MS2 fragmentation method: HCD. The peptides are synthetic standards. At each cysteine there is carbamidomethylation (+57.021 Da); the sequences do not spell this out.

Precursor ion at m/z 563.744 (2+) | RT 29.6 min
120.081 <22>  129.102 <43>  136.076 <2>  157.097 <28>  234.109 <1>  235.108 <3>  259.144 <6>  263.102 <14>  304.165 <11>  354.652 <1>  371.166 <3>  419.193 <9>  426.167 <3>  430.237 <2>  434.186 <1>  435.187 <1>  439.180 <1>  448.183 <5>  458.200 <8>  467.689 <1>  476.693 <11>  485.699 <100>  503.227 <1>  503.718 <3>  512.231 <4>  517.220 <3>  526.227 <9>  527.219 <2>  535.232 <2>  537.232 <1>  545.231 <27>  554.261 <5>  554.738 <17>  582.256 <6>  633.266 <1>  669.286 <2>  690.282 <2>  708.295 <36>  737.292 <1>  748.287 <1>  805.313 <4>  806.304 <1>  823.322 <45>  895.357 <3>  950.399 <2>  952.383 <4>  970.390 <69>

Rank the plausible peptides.
GVFDYSSHGTG (confident)

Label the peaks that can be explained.
y3 (234.11); y4 (371.17); y5 (458.20); y6 (545.23); y7 (708.30); y7++ (354.65); y8 (823.32); y9 (970.39); y9++ (485.70); y10++ (535.23); b2 (157.10); b3 (304.17); b4 (419.19); b5 (582.26); b6 (669.29); b9 (950.40); b10++ (526.23); y6-H2O (527.22); y7-H2O (690.28); y8-H2O (805.31); y9-H2O (952.38); y9-H2O++ (476.69); b10-H2O++ (517.22); a2 (129.10); a5 (554.26); prec-H2O++ (554.74); int(FD-CO) (235.11); int(FD) (263.10); int(FDY) (426.17); imm(F) (120.08); imm(Y) (136.08)

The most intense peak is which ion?
The peak at m/z 485.699 is the ion y9++, which here means the last 9 residues (FDYSSHGTG), charge 2+.